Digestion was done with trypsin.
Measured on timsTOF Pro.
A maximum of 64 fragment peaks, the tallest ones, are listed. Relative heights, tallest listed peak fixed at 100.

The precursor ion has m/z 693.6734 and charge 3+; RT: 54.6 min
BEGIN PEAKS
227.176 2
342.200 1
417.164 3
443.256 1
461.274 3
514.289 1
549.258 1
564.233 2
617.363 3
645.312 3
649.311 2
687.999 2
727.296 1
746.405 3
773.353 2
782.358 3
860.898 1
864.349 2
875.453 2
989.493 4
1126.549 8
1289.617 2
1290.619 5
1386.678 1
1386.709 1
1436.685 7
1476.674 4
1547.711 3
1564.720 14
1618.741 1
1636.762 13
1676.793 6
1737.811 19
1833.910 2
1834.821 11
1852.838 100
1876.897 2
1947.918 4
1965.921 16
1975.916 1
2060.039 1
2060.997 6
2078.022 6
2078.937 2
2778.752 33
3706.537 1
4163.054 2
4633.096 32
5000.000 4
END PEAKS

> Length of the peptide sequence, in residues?
It contains 19 residues.

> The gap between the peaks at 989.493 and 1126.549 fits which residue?
Spacing 137.056 -> histidine (H), residue mass 137.059.

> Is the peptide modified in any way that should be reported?
None.

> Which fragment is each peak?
[(461.274, "y5+"), (617.363, "y7+"), (746.405, "y8+"), (875.453, "y9+"), (989.493, "y10+"), (1126.549, "y11+"), (1289.617, "y12+"), (645.312, "y12++"), (1436.685, "y13+"), (1636.762, "y15+"), (1737.811, "y16+"), (1852.838, "y17+"), (1965.921, "y18+"), (227.176, "b2+"), (342.200, "b3+"), (443.256, "b4+"), (514.289, "b5+"), (1618.741, "b14+"), (1547.711, "y14-H2O+"), (860.898, "y16-NH3++"), (1834.821, "y17-H2O+"), (1947.918, "y18-H2O+"), (687.999, "precursor-NH3+++"), (417.164, "int. DTAE")]

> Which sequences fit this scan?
{"LIDTAEFYHNEEGVGSGLK": "99%"}

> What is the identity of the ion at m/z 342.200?
m/z 342.200 is labelled b3+, which refers to the first 3 residues (LID), charge 1+.

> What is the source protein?
NADP-dependent oxidoreductase domain-containing protein (EDS130_LOCUS30291, A0A814TUU6, Adineta ricciae), residues 50 to 68 (shared; other genes: 8).